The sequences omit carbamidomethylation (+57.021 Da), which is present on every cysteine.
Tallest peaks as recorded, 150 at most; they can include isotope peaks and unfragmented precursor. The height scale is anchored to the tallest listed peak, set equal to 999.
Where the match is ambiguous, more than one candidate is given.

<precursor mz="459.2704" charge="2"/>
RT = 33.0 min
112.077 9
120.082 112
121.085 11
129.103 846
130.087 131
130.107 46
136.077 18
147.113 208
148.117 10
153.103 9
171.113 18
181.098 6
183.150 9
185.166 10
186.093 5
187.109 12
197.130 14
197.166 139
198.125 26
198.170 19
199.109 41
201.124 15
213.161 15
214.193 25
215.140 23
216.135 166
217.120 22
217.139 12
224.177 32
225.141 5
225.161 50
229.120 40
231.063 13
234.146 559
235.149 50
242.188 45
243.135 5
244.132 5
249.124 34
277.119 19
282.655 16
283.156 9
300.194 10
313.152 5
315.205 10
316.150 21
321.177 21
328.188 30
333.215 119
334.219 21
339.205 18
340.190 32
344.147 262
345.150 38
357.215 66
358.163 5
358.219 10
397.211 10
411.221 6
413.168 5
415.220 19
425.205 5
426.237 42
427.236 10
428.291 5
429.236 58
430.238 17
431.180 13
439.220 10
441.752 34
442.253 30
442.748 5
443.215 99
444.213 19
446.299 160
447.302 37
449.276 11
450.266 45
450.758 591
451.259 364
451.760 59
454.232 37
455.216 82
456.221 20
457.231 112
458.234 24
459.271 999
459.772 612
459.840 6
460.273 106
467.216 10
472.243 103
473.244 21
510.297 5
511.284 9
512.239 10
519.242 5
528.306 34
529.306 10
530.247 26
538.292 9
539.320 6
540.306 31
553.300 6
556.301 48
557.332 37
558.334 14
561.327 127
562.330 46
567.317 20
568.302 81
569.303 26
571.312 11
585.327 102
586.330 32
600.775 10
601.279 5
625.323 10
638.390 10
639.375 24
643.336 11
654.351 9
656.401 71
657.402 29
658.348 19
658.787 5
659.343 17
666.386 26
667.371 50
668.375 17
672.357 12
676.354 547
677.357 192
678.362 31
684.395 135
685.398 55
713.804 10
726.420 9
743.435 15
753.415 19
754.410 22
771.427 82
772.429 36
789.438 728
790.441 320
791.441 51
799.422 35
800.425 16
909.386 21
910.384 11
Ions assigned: y1 +K at 147.113; y2 +S at 234.146; y3 +V at 333.215; y4 +L at 446.299; y5 +D at 561.327; y6 +D at 676.354; y7 +L at 789.438; b2 +KL at 242.188; b3 +D at 357.215; b4 +D at 472.243; b5 +L at 585.327; b6 +V at 684.395; b7 +S at 771.427; y1-H2O at 129.103; y1-NH3 at 130.087; y2-H2O at 216.135; y2-NH3 at 217.120; y3-H2O at 315.205; y4-H2O at 428.291; y4-NH3++ at 215.140; y6-H2O at 658.348; b2-H2O at 224.177; b2-NH3 at 225.161; b3-H2O at 339.205; b3-NH3 at 340.190; b4-H2O at 454.232; b4-NH3 at 455.216; b5-H2O at 567.317; b5-NH3 at 568.302; b6-H2O at 666.386; b6-NH3 at 667.371; b7-H2O at 753.415; a2 at 214.193; a5 at 557.332; a6 at 656.401; a7 at 743.435; precursor-H2O++ at 450.266; precursor-NH3++ at 450.758; precursor++ at 459.271; int(LV-CO) at 185.166; int(VS) at 187.109; int(LD-CO) at 201.124; int(LV) at 213.161; int(LD) at 229.120; int(DD) at 231.063; int(LVS) at 300.194; int(DLV) at 328.188; int(LDD) at 344.147; int(DLVS) at 415.220; int(DDLV) at 443.215; int(LDDL) at 457.231; y1-H2O 13C at 130.107; y1 13C at 148.117; y2-H2O 13C at 217.139; y2 13C at 235.149; y3 13C at 334.219; int(LDD) 13C at 345.150; b3 13C at 358.219; y4 13C at 447.302; precursor-NH3++ 13C at 451.259; precursor-NH3++ 13C2 at 451.760; b4-NH3 13C at 456.221; int(LDDL) 13C at 458.234; precursor++ 13C at 459.772; precursor++ 13C2 at 460.273; b4 13C at 473.244; a5 13C at 558.334; y5 13C at 562.330; b5-NH3 13C at 569.303; b5 13C at 586.330; a6 13C at 657.402; b6-NH3 13C at 668.375; y6 13C at 677.357; y6 13C2 at 678.362; b6 13C at 685.398; b7 13C at 772.429; y7 13C at 790.441; y7 13C2 at 791.441
Putative peptide: KLDDLVSK (99%)
Chemical formula: C40H72N10O14; Calculated monoisotopic mass: 916.5229 Da; Matched intensity: 88%; Backbone bonds with an ion: 7 of 7; Organism: Homo sapiens; Neutral mass: 916.526 Da; Order not shown by the fragments: none

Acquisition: Organism: Homo sapiens. MS/MS fragmentation: HCD.